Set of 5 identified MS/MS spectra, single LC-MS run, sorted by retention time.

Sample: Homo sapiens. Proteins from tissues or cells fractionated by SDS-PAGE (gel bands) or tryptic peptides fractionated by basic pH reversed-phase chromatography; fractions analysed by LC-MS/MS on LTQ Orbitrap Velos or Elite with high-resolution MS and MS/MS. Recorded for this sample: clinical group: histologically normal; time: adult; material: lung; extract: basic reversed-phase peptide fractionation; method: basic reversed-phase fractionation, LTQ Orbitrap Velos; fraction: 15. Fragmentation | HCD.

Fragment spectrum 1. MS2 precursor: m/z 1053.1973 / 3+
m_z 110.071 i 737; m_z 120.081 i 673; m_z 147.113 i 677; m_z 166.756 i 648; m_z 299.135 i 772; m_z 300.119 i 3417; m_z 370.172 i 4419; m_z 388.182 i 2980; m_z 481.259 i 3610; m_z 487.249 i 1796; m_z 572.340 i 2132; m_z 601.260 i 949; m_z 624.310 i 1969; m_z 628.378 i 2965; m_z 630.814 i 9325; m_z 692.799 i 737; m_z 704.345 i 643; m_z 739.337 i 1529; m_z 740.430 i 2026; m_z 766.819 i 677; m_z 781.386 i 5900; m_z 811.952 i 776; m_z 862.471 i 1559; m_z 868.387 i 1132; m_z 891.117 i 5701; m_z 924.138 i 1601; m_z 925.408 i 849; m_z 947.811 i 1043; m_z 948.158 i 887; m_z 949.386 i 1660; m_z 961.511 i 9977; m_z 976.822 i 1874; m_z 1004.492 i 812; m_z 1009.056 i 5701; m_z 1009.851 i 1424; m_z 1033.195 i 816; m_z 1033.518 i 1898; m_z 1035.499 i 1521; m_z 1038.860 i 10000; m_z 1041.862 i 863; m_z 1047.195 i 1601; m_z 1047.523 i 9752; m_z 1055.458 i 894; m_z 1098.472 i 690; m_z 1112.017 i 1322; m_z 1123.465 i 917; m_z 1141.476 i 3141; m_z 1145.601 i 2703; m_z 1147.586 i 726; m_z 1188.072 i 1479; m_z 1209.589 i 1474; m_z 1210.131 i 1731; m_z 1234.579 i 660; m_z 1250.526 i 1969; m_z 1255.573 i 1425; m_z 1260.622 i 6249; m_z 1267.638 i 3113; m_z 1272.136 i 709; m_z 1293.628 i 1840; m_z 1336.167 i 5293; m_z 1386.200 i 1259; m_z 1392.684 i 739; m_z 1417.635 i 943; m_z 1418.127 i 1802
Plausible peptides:
1. (+43.01)-SVSAVHDEGESPPVTAQETTRPVPAPTNLK (0.90)
Marked peaks:
  147.113 y1
  572.340 y5
  740.430 y7
  811.952 y15(2+)
  862.471 y16(2+)
  1009.056 y19(2+)
  1145.601 y22(2+)
  1210.131 y23(2+)
  1267.638 y24(2+)
  1336.167 y25(2+)
  976.822 y28(3+)
  1009.851 y29(3+)
  388.182 b4
  487.249 b5
  624.310 b6
  739.337 b7
  370.172 b7(2+)
  868.387 b8
  925.408 b9
  1141.476 b11
  1209.589 b23(2+)
  1293.628 b25(2+)
  1392.684 b27(2+)
  299.135 b3-H2O
  1123.465 b11-H2O
  1047.195 p-H2O(3+)
  1047.523 p-NH3(3+)
  110.071 imm. H

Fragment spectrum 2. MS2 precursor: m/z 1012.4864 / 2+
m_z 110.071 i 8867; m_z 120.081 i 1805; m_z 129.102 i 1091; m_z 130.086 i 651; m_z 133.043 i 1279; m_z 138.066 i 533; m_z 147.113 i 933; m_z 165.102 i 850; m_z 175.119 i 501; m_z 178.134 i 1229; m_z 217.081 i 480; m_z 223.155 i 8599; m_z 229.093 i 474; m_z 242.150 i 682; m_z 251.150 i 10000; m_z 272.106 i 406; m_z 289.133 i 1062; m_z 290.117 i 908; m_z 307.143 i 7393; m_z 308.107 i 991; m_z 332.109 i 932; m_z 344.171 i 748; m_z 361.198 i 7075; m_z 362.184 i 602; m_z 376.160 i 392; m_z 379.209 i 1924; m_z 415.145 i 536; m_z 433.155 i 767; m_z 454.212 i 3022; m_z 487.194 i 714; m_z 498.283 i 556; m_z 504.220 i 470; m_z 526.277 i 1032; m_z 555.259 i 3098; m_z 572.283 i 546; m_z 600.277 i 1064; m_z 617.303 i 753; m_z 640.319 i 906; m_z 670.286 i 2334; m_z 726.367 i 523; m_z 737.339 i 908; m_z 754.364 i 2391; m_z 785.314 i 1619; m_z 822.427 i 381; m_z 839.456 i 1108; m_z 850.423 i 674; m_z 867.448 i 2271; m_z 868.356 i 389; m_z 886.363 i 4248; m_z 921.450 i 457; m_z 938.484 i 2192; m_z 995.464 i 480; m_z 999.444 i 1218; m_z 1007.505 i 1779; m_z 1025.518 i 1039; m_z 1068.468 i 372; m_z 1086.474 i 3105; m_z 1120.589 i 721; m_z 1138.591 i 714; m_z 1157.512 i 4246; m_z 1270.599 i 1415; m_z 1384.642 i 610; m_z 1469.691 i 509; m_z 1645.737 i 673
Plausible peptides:
1. HLQFNNIASITDDTFC(+57.02)K (0.99)
Marked peaks:
  147.113 y1
  307.143 y2
  454.212 y3
  555.259 y4
  670.286 y5
  785.314 y6
  886.363 y7
  999.444 y8
  1086.474 y9
  1157.512 y10
  1270.599 y11
  1384.642 y12
  251.150 b2
  379.209 b3
  526.277 b4
  640.319 b5
  754.364 b6
  867.448 b7
  938.484 b8
  1025.518 b9
  1138.591 b10
  1469.691 b13
  129.102 y1-H2O
  130.086 y1-NH3
  289.133 y2-H2O
  290.117 y2-NH3
  868.356 y7-H2O
  1068.468 y9-H2O
  361.198 b3-H2O
  362.184 b3-NH3
  737.339 b6-NH3
  850.423 b7-NH3
  921.450 b8-NH3
  1007.505 b9-H2O
  1120.589 b10-H2O
  223.155 a2
  498.283 a4
  726.367 a6
  839.456 a7
  217.081 int(TD)
  229.093 int(NN)
  242.150 int(LQ)
  308.107 int(FC(+57.02))
  332.109 int(TDD)
  376.160 int(FNN)
  433.155 int(TDDT)
  504.220 int(QFNN)
  110.071 imm. H
  120.081 imm. F
  133.043 imm. C(cam)

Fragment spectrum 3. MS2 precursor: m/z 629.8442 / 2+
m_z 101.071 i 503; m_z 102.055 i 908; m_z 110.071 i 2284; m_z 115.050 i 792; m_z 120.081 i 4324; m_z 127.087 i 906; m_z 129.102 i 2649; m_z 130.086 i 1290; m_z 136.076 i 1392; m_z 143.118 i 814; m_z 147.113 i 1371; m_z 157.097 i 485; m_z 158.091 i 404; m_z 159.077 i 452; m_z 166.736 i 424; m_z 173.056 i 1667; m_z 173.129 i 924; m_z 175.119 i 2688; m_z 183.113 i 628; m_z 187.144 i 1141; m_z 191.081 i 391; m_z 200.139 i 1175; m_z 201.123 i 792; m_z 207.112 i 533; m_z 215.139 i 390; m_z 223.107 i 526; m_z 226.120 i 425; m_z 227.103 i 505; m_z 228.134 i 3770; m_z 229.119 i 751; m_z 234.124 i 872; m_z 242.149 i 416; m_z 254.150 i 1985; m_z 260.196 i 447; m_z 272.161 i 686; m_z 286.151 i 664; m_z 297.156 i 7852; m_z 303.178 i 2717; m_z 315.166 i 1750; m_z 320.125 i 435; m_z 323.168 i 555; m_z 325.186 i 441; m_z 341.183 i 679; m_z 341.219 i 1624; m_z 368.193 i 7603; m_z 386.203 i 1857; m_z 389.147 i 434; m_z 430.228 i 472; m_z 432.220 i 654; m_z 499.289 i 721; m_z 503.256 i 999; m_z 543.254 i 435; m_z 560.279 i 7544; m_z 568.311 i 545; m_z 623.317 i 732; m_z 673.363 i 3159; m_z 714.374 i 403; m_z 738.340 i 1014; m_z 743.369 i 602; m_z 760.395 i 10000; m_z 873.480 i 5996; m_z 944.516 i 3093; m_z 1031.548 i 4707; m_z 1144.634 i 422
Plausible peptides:
1. (+43.01)-ALSALSLGAEQR (0.99)
Marked peaks:
  175.119 y1
  303.178 y2
  432.220 y3
  503.256 y4
  560.279 y5
  673.363 y6
  760.395 y7
  873.480 y8
  944.516 y9
  1031.548 y10
  1144.634 y11
  115.050 b1
  228.134 b2
  315.166 b3
  386.203 b4
  499.289 b5
  158.091 y1-NH3
  286.151 y2-NH3
  543.254 y5-NH3
  743.369 y7-NH3
  297.156 b3-H2O
  368.193 b4-H2O
  568.311 b6-H2O
  200.139 a2
  159.077 int(SA)
  173.129 int(LS-CO)
  183.113 int(LS-H2O)
  201.123 int(LS)
  242.149 int(LGA)
  254.150 int(LSA-H2O)
  272.161 int(LSA)
  101.071 imm. Q
  102.055 imm. E

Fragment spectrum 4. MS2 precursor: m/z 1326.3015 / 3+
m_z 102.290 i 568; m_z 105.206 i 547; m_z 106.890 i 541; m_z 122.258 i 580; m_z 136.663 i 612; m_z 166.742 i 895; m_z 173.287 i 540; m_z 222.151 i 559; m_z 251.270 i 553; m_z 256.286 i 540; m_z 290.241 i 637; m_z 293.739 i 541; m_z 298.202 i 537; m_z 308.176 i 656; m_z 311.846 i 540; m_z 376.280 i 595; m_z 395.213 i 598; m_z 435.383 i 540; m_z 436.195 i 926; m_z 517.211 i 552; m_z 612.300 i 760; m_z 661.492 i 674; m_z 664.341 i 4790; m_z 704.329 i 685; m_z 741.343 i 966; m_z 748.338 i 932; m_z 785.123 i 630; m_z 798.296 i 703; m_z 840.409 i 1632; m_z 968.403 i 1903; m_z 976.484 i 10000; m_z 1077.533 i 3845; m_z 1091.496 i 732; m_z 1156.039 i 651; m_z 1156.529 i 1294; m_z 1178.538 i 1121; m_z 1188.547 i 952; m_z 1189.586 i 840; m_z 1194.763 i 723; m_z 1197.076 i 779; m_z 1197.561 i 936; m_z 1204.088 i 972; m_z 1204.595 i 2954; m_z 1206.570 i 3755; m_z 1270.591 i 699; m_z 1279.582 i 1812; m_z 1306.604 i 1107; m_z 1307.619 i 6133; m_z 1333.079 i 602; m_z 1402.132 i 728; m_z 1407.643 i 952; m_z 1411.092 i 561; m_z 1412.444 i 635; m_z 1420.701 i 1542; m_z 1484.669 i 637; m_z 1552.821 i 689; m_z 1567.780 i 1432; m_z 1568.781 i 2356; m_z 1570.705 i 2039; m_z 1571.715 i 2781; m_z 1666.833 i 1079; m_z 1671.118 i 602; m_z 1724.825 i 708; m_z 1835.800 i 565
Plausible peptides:
1. GIGEWHC(+57.02)QPLQTYPSSSGPVEVFITETPSQPNSHPI (0.90)
Marked peaks:
  664.341 y6
  976.484 y9
  1077.533 y10
  1206.570 y11
  1307.619 y12
  1420.701 y13
  1567.780 y14
  1666.833 y15
  1204.088 y23(2+)
  968.403 b8
  1178.538 b10
  1306.604 b11
  1407.643 b12
  704.329 b12(2+)
  1570.705 b13
  1091.496 b20(2+)
  1270.591 b23-NH3(2+)
  436.195 int(PNSH)
  1568.781 y14+i
  1571.715 b13+i

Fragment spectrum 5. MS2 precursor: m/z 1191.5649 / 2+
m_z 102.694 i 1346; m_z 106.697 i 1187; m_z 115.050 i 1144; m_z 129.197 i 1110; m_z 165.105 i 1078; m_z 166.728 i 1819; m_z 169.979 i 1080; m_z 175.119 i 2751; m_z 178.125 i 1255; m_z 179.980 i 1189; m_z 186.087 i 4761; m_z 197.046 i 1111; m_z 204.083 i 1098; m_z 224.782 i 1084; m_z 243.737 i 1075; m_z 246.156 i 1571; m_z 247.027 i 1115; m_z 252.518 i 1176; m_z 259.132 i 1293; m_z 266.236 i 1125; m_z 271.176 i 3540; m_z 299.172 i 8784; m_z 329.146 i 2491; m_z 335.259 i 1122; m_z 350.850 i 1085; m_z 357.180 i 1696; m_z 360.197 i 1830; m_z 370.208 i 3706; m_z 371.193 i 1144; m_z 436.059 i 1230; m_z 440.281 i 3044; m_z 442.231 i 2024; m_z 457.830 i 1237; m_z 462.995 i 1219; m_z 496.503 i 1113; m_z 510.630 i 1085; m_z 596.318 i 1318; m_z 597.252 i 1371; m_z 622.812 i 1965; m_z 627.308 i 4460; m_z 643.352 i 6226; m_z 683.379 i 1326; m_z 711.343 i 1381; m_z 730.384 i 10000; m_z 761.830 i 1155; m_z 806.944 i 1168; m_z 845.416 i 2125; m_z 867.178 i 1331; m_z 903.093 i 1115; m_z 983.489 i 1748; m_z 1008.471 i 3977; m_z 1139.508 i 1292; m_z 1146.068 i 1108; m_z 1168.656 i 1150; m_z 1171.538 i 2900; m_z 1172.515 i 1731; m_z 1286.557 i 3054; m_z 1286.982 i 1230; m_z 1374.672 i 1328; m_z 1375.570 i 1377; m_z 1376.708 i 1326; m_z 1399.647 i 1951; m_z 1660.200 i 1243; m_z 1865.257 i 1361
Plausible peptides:
1. (+43.01)-AAIAQELNELDYYDSPSVNAR (0.99)
Marked peaks:
  175.119 y1
  246.156 y2
  360.197 y3
  643.352 y6
  730.384 y7
  845.416 y8
  1008.471 y9
  1171.538 y10
  1286.557 y11
  1399.647 y12
  115.050 b1
  186.087 b2
  299.172 b3
  370.208 b4
  627.308 b6
  983.489 b9
  271.176 a3
  329.146 int(AQE)
  371.193 int(QEL)
  442.231 int(IAQE)